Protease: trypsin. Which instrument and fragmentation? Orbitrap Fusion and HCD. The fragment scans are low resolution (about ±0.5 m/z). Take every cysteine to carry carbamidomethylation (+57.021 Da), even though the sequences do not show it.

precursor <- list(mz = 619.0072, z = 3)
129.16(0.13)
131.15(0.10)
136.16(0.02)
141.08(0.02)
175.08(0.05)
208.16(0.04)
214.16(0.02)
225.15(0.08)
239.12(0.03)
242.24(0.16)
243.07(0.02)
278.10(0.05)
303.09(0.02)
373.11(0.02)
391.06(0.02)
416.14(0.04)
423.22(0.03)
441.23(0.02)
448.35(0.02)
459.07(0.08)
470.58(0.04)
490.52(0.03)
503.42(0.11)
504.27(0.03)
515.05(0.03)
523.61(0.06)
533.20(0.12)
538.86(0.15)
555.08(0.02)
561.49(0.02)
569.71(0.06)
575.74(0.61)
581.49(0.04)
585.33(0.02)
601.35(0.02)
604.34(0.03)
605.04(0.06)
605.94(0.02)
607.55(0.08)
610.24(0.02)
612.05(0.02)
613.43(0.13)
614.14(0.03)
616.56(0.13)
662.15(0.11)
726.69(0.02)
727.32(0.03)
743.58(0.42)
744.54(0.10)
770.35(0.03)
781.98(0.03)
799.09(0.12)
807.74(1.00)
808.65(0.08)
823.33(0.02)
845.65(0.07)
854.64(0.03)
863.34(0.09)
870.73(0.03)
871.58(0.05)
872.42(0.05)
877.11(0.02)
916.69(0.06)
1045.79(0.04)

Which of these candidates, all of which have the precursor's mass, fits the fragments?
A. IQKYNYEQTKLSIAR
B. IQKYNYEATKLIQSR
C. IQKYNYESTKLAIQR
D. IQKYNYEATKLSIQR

D
Matching the b and y ions to the spectrum gives 13 for A, 20 for B, 16 for C and 22 for D.

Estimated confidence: high, 99%
Fragment assignments: y4 503.42, y5 616.56, y6 744.54, y7 845.65, y8 916.69, y8²⁺ 459.07, y9 1045.79, y9²⁺ 523.61, y10²⁺ 605.04, y11²⁺ 662.15, y12²⁺ 743.58, y13²⁺ 807.74, y13³⁺ 538.86, y14²⁺ 871.58, b2 242.24, b7²⁺ 470.58, p-H2O³⁺ 613.43, immonium Y 136.16, y4 M+1 504.27